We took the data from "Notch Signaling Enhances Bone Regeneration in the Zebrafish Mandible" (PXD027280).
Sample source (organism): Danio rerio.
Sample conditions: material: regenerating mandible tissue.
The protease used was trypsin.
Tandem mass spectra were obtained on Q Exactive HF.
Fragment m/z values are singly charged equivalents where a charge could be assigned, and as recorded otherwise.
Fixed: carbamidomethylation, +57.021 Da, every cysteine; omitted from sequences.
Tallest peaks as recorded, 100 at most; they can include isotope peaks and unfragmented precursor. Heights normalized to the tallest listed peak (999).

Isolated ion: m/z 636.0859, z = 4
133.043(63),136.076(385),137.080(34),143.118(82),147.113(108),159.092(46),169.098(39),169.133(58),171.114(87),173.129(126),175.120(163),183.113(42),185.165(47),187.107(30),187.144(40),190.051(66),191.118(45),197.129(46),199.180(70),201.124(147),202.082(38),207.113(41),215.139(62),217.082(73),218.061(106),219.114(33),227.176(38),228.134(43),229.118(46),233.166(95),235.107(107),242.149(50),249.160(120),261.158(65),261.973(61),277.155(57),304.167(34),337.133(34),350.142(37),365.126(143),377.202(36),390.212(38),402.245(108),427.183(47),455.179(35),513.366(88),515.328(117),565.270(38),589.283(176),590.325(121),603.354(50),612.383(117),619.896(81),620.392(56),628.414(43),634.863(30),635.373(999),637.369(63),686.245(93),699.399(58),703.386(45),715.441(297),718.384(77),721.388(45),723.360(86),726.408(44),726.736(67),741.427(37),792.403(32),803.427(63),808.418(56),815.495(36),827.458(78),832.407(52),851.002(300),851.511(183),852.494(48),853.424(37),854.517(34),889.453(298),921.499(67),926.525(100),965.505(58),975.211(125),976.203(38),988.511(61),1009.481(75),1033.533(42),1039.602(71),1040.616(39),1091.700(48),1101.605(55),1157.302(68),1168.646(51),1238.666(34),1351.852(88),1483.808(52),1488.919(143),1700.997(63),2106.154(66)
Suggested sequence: CGFAGSNFPDHIFPALVGRPIIR (0.90)
Molecular formula: C117H177N33O29S; Calculated mass: 2540.3111 Da; Bonds covered: 9 of 22; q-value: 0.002; From protein: Uncharacterized protein LOC493612 (zgc:101810, Q5RKP7); Location: 20-42; Species: Danio rerio; Observed mass: 2540.314 Da
Fragment assignments: {"133.043": "a1+", "175.120": "y1+", "218.061": "b2+", "337.133": "a3+", "365.126": "b3+", "619.896": "y11++", "726.408": "y20+++", "726.736": "y20+++ iso1", "851.002": "y15++", "1091.700": "y10+", "1351.852": "y12+", "1488.919": "y13+", "1700.997": "y15+", "2106.154": "y19+"}